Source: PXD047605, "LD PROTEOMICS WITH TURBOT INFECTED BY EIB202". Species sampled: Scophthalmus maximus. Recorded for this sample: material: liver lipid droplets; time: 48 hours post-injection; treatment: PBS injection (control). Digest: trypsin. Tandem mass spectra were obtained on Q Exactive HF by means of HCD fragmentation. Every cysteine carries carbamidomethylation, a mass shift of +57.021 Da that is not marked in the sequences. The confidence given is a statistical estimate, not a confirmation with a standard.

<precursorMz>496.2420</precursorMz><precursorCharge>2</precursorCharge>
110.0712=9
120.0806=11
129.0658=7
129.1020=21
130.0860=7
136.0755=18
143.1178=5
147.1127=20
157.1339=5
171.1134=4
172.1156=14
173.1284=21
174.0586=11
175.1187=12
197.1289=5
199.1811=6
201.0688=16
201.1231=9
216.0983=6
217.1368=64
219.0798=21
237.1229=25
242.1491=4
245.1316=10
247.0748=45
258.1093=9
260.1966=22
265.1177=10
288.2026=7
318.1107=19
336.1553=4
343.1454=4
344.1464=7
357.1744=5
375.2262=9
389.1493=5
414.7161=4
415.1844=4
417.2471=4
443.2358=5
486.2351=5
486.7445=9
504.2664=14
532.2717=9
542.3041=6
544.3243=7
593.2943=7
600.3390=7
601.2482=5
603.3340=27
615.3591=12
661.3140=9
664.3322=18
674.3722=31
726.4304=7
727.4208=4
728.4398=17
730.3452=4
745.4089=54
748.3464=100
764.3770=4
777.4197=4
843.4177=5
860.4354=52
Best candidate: MDAAVEDLK, 99%
PTMs: none; Molecular formula: C41H70N10O16S; Calculated monoisotopic mass: 990.4692 Da; Mass error: +0.3 ppm; Explained intensity: 41%; Observed mass: 990.469 Da
Peak labels: 147.1127 [y1]; 260.1966 [y2]; 375.2262 [y3]; 504.2664 [y4]; 603.3340 [y5]; 674.3722 [y6]; 745.4089 [y7]; 860.4354 [y8]; 247.0748 [b2]; 318.1107 [b3]; 389.1493 [b4]; 129.1020 [y1-18]; 130.0860 [y1-17]; 219.0798 [a2]; 242.1491 [internal AAV]; 258.1093 [internal DAA]; 344.1464 [internal VED]; 357.1744 [internal DAAV]; 415.1844 [internal AVED]
Further peaks fit a co-eluting peptide: MLSEDELR [z=2] - 175.1187 [y1]; 245.1316 [b2]; 288.2026 [y2]; 417.2471 [y3]; 532.2717 [y4]; 661.3140 [y5]; 748.3464 [y6]